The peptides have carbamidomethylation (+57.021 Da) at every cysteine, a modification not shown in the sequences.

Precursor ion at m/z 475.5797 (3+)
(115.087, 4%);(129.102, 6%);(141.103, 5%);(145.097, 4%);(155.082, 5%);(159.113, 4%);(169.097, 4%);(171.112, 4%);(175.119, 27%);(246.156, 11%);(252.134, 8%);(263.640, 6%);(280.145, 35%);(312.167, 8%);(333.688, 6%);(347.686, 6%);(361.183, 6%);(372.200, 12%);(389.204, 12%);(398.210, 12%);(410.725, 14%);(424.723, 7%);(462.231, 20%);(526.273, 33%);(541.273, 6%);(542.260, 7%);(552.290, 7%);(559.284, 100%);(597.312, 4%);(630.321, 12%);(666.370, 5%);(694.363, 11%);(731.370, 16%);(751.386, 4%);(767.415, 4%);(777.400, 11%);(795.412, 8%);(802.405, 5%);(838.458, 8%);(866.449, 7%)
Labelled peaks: 175.12: y1 +R, 361.18: y3 +AD, 462.23: y4 +T, 559.28: y5 +P, 280.15: y5^2+, 630.32: y6 +A, 731.37: y7 +T, 802.41: y8 +A, 372.20: b3 +SRQ, 526.27: b5 +PG, 263.64: b5^2+, 312.17: b6^2+ +P, 694.36: b7 +A, 347.69: b7^2+, 795.41: b8 +T, 398.21: b8^2+, 866.45: b9 +A, 541.27: y5-H2O, 542.26: y5-NH3, 777.40: b8-H2O, 389.20: b8-H2O^2+, 424.72: b9-H2O^2+, 666.37: a7, 767.42: a8, 838.46: a9, 141.10: int(PA-CO), 155.08: int(PG), 169.10: int(PA), 252.13: int(PGP)
Rank 1: SRQPGPATAPTADR (high)
PTMs: none; Error: +0.3 ppm; Backbone bonds with an ion: 9 of 13; Species: Frankia alni; Measured neutral mass: 1423.717 Da

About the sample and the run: Biological source: Frankia alni ACN14a. Conditions of this sample: strain: ACN14a. Protease used: trypsin. Source instrument: Q Exactive.